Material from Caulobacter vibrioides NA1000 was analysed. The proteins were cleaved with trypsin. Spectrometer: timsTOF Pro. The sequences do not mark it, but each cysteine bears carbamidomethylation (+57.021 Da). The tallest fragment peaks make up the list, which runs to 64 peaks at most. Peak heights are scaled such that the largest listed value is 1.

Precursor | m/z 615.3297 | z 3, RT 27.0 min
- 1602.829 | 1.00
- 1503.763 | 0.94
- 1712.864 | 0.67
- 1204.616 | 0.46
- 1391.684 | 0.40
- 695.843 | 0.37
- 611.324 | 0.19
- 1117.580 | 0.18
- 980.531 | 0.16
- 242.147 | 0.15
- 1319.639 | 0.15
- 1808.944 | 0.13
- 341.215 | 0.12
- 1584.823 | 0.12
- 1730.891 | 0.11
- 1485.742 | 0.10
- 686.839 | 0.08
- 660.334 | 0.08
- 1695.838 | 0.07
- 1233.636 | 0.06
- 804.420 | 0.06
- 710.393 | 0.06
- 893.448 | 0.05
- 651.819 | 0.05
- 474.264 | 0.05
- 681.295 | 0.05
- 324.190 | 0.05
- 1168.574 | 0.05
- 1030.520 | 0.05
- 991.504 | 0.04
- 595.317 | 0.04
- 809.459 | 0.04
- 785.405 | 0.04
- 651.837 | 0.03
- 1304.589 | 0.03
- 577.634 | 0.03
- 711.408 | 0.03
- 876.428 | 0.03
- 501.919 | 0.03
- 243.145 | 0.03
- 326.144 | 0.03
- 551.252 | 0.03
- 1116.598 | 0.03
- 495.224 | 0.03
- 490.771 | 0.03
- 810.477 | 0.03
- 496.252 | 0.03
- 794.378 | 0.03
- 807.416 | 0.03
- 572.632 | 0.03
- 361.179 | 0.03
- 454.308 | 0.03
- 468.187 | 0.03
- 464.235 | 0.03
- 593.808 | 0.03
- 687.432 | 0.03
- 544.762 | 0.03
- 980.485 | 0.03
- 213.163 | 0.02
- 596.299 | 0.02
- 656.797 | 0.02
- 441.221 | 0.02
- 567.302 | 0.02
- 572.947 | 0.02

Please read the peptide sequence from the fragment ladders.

Neutral precursor mass: 1842.967 Da, from m/z 615.3297 at charge 3+.

Starting from water plus a proton (19.018), the y series reads from the C-terminus:
y? 361.179: +342.161 = maybe R + W; order not shown
y? 474.264: +113.085 = L/I
y? 611.324: +137.060 = H
y? 710.393: +99.069 = V
y? 809.459: +99.066 = V
y? 980.531: +171.072 = maybe G + N; order not shown
y? 1117.580: +137.049 = H
y? 1204.616: +87.036 = S
y? 1319.639: +115.023 = D
y? 1503.763: +184.124 = maybe A + L/I; order not shown
y? 1602.829: +99.066 = V
y? 1730.891: +128.062 = Q
Last y ion to whole peptide (MH+): 113.08 = L/I

From a start of one proton (1.007), the b ions read from the N-terminal end:
b2 242.147: +241.140 = maybe L/I + Q; order not shown
b3 341.215: +99.068 = V
b4 454.308: +113.093 = L/I

The complement of y 1319.639 lies 71.03 from b 454.308: A

Putting the steps together: LQVLADSH<gap 171.072>VVHL<gap 342.161>. This is not a full sequence. Each L may be isoleucine.

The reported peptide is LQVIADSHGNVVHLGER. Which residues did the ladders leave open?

The gap of 171.072 is GN, calculated 171.064.
The gap of 342.161 is GER, calculated 342.165.
The whole peptide comes to 1842.970 Da, against 1842.967 measured.

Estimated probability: 99%
Peak labels: 242.147 = b2 | 324.190 = b3-NH3 | 341.215 = b3 | 361.179 = y3 | 454.308 = b4 | 474.264 = y4 | 490.771 = y9++ | 577.634 = y16+++ | 593.808 = y11-H2O++ | 611.324 = y5 | 651.819 = y12-NH3++ | 660.334 = y12++ | 686.839 = y13-H2O++ | 695.843 = y13++ | 710.393 = y6 | 809.459 = y7 | 980.531 = y9 | 1117.580 = y10 | 1204.616 = y11 | 1233.636 = b12 | 1319.639 = y12 | 1485.742 = y14-H2O | 1503.763 = y14 | 1584.823 = y15-H2O | 1602.829 = y15 | 1712.864 = y16-H2O | 1730.891 = y16